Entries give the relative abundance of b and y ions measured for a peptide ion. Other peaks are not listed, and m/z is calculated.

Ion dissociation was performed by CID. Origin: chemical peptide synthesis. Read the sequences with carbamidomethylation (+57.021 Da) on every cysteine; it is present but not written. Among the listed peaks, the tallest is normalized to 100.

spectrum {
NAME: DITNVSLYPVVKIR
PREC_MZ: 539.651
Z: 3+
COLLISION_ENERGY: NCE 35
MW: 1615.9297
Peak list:
m=229.118 i=9 = b2
m=330.166 i=3 = b3
m=356.247 i=10 = y6^2
m=416.298 i=1 = y3
m=437.779 i=14 = y7^2
m=444.209 i=3 = b4
m=494.321 i=8 = y8^2
m=515.366 i=3 = y4
m=587.371 i=8 = y10^2
m=614.435 i=1 = y5
m=630.309 i=1 = b6
m=644.393 i=9 = y11^2
m=694.917 i=100 = y12^2
m=711.488 i=12 = y6
m=743.393 i=2 = b7
m=874.551 i=2 = y7
}

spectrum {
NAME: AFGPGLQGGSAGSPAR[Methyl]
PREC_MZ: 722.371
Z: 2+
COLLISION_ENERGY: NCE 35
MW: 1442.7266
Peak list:
m=357.224 i=9 = y3
m=430.208 i=2 = b5
m=444.257 i=4 = y4
m=501.278 i=11 = y5
m=543.293 i=14 = b6
m=572.315 i=7 = y6
m=584.807 i=59 = y13^2
m=613.318 i=100 = y14^2
m=659.347 i=4 = y7
m=671.351 i=14 = b7
m=686.852 i=5 = y15^2
m=716.369 i=6 = y8
m=773.390 i=42 = y9
m=785.394 i=2 = b9
m=872.426 i=2 = b10
m=901.449 i=32 = y10
m=943.463 i=4 = b11
m=1000.485 i=2 = b12
m=1014.533 i=4 = y11
m=1071.554 i=2 = y12
m=1087.517 i=5 = b13
m=1168.607 i=2 = y13
m=1225.628 i=3 = y14
m=1255.607 i=1 = b15
}

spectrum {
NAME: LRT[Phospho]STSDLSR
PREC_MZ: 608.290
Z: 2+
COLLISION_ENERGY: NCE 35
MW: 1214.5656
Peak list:
m=175.119 i=3 = y1
m=262.151 i=6 = y2
m=270.192 i=16 = b2
m=363.663 i=1 = b6^2
m=375.235 i=100 = y3
m=383.190 i=1 = y7^2
m=421.176 i=1 = b7^2
m=451.206 i=23 = b3
m=477.718 i=3 = b8^2
m=490.262 i=7 = y4
m=521.234 i=2 = b9^2
m=538.238 i=15 = b4
m=551.748 i=14 = y9^2
m=577.294 i=30 = y5
m=639.286 i=2 = b5
m=678.342 i=14 = y6
m=726.318 i=3 = b6
m=765.374 i=75 = y7
m=841.345 i=57 = b7
m=946.388 i=7 = y8
m=954.429 i=5 = b8
m=1041.461 i=3 = b9
}

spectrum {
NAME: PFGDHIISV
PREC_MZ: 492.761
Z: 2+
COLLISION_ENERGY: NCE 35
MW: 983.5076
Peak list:
m=205.118 i=64 = y2
m=245.128 i=9 = b2
m=277.622 i=3 = b5^2
m=318.202 i=13 = y3
m=334.164 i=66 = b6^2
m=390.706 i=88 = b7^2
m=417.177 i=6 = b4
m=431.286 i=4 = y4
m=434.222 i=100 = b8^2
m=444.235 i=15 = y8^2
m=554.236 i=14 = b5
m=568.345 i=2 = y5
m=667.320 i=31 = b6
m=683.372 i=1 = y6
m=740.394 i=10 = y7
m=780.404 i=28 = b7
m=867.436 i=2 = b8
m=887.462 i=3 = y8
}

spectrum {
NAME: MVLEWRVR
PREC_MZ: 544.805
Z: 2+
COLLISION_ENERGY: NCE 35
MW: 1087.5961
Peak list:
m=175.119 i=33 = y1
m=231.116 i=47 = b2
m=274.187 i=16 = y2
m=308.688 i=100 = y4^2
m=344.200 i=22 = b3
m=373.209 i=7 = y5^2
m=408.215 i=6 = b6^2
m=429.751 i=64 = y6^2
m=430.288 i=23 = y3
m=457.749 i=11 = b7^2
m=473.243 i=27 = b4
m=479.285 i=47 = y7^2
m=616.368 i=78 = y4
m=659.322 i=7 = b5
m=745.410 i=30 = y5
m=815.423 i=40 = b6
m=858.494 i=34 = y6
m=914.492 i=61 = b7
m=957.563 i=2 = y7
}

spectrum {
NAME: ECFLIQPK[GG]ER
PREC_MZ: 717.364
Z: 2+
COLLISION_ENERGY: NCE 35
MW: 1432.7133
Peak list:
m=290.081 i=3 = b2
m=304.162 i=1 = y2
m=437.149 i=7 = b3
m=499.293 i=1 = y7^2
m=546.299 i=1 = y3
m=550.233 i=12 = b4
m=572.827 i=4 = y8^2
m=643.352 i=100 = y4
m=652.843 i=2 = y9^2
m=663.317 i=22 = b5
m=771.411 i=79 = y5
m=791.376 i=13 = b6
m=884.495 i=27 = y6
m=997.579 i=9 = y7
m=1144.647 i=6 = y8
m=1259.609 i=1 = b9
}

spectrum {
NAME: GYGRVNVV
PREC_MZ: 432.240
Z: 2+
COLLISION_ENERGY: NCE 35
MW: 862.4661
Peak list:
m=217.155 i=8 = y2
m=221.092 i=8 = b2
m=278.114 i=1 = b3
m=324.167 i=3 = b6^2
m=331.198 i=2 = y3
m=373.701 i=100 = b7^2
m=403.730 i=3 = y7^2
m=533.283 i=10 = b5
m=643.389 i=32 = y6
m=647.326 i=16 = b6
m=746.394 i=51 = b7
}